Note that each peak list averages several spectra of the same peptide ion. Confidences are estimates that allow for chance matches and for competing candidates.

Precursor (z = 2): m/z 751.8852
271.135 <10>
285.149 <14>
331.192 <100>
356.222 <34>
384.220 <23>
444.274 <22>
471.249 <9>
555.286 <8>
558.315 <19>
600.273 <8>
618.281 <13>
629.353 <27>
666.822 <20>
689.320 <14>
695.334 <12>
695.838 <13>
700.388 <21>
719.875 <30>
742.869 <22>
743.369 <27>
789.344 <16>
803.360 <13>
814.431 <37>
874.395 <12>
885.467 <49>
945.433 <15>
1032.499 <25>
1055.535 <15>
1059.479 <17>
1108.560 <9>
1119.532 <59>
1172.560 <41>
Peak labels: 331.19 y3, 444.27 y4, 558.32 y5, 629.35 y6, 700.39 y7, 814.43 y8, 885.47 y9, 1032.50 y10, 1119.53 y11, 666.82 y14^2+, 695.33 y15^2+, 285.15 b4, 384.22 b5, 471.25 b6, 618.28 b7, 689.32 b8, 803.36 b9, 874.40 b10, 945.43 b11, 1059.48 b12, 1172.56 b13, 1055.54 y11-CH4SO, 600.27 b7-H2O, 1108.56 b13-CH4SO, 356.22 a5, 719.88 p-CH4SO^2+, 742.87 p-H2O^2+, 743.37 p-NH3^2+, 271.14 int GGGV, 695.84 y15^2+ iso1
Candidate: LGGGVSM[Oxidation]ANAANIPSK
Probability correct: 0.99
PTMs: oxidation on M7; Matched intensity: 97%; Cleavages seen: 12 of 15; Order not shown by the fragments: P14-K16

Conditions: The biological material was derived from Zea mays. Precursors were fragmented using CID.